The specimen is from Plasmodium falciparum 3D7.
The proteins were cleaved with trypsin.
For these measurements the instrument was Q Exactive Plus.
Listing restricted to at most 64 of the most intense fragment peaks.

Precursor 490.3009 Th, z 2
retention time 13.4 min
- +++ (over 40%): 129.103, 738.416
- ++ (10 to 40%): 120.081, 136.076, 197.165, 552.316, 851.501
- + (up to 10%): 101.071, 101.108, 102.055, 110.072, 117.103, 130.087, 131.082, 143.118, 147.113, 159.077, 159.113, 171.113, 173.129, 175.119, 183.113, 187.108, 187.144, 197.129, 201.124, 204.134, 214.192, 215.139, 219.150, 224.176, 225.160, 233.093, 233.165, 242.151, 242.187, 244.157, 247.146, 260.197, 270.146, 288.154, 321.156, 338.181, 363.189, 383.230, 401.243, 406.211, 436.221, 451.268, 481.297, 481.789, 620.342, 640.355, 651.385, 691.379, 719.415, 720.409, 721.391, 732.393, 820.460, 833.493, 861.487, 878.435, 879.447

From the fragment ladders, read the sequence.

Given a precursor m/z of 490.3009 and a charge of 2+, the neutral mass equals 978.587 Da.

y series, read from the C-terminus, beginning at water plus a proton (19.018):
y1 175.119: +156.101 = R
y2 338.181: +163.062 = Y
y3 451.268: +113.087 = L/I
y4 552.316: +101.048 = T
y5 651.385: +99.069 = V
y6 738.416: +87.031 = S
y7 851.501: +113.085 = L/I
Whole peptide (MH+) minus the last y ion: 128.09 = K

The sequence assigned to this spectrum is KISVTIYR, and its computed mass is 978.586 Da. Telling L from I takes more than these masses.

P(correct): 0.99
Peak annotations:
  738.416 y6
  851.501 y7
  552.316 y4
  136.076 Y immonium
  175.119 y1
  651.385 y5
  721.391 y6-NH3
  242.187 b2
  481.789 prec-NH3^2
  321.156 y2-NH3
  224.176 b2-H2O
  101.108 a1
  215.139 int TI
  173.129 int IS-CO
  214.192 a2
  201.124 int IS
  187.108 int SV
  451.268 y3
  720.409 y6-H2O
  225.160 b2-NH3
  338.181 y2
  159.113 int SV-CO
  288.154 int SVT
  197.129 int TI-H2O
  187.144 int TI-CO
  401.243 int ISVT
  270.146 int SVT-H2O
  183.113 int IS-H2O
  481.297 prec-H2O^2
  833.493 y7-H2O